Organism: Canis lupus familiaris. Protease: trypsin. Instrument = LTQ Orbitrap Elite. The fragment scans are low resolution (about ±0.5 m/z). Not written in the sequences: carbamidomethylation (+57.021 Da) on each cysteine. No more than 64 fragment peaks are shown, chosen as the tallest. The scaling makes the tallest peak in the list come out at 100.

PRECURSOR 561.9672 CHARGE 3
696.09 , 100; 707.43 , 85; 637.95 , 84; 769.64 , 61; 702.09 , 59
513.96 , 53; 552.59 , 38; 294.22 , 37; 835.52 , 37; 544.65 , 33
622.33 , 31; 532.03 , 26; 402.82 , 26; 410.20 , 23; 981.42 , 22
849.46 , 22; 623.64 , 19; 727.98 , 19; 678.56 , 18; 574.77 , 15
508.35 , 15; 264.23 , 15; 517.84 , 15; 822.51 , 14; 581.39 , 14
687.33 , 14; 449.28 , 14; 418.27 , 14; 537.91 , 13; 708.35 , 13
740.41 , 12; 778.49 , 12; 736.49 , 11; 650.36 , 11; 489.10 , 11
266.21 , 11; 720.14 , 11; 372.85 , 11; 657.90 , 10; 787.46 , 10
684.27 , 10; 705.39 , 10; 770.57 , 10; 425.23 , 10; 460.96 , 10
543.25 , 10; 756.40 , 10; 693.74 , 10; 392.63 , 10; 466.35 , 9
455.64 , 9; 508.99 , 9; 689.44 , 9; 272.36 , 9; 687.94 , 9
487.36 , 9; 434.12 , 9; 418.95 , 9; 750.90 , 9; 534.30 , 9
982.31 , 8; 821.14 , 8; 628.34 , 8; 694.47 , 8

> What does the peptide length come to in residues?
Number of residues: 15.

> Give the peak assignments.
y2 at 294.22, b4 at 410.20, y7++ at 418.27, b8++ at 425.23, b10++ at 517.84, y9++ at 532.03, b11++ at 574.77, b6 at 622.33, y11++ at 637.95, y5 at 650.36, y6-H2O at 689.44, b13++ at 696.09, y12++ at 702.09, y6 at 707.43, y6 isotope at 708.35, b14++ at 769.64, y7 at 835.52, b8 at 849.46

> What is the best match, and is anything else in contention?
SGHKPDNIKGNLEFK, almost certain

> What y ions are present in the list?
y2, y5, y6, y7, y9, y11 and y12.

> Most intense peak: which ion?
At m/z 696.09 the ion is b13++, which denotes the first 13 residues (SGHKPDNIKGNLE), charge 2+.

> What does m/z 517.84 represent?
The peak at m/z 517.84 is the ion b10++, which here means the first 10 residues (SGHKPDNIKG), charge 2+.